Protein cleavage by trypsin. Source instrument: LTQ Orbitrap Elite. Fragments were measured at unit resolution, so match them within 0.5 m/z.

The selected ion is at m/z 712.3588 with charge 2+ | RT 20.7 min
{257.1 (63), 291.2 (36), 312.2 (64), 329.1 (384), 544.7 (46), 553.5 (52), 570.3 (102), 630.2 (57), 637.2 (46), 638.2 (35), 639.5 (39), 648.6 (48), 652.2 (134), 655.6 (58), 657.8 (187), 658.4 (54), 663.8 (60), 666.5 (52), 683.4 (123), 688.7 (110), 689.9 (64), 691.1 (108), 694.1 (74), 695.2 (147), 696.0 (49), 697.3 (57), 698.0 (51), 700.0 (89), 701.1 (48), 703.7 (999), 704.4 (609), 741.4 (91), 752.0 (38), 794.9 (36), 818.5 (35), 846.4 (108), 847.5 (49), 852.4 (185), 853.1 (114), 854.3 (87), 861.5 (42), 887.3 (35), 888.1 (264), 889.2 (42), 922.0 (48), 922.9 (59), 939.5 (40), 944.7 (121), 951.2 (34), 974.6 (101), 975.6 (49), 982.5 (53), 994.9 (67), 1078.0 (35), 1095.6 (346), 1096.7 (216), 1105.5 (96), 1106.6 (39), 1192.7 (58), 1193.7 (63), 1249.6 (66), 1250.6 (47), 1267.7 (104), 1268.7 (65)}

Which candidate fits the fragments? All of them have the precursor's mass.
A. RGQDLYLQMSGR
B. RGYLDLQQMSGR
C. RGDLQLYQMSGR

RGDLQLYQMSGR, option C.

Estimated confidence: 0.99
Matched peaks:
b3-17 312.2
b3 329.1
b5 570.3
b6-17 666.5
b6 683.4
precursor-18(2+) 703.7
y6 741.4
a7 818.5
b7 846.4
b7 iso1 847.5
b8 974.6
b8 iso1 975.6
y8 982.5
y9 1095.6
y9 iso1 1096.7
b9 1105.5
b9 iso1 1106.6
y11 1267.7
y11 iso1 1268.7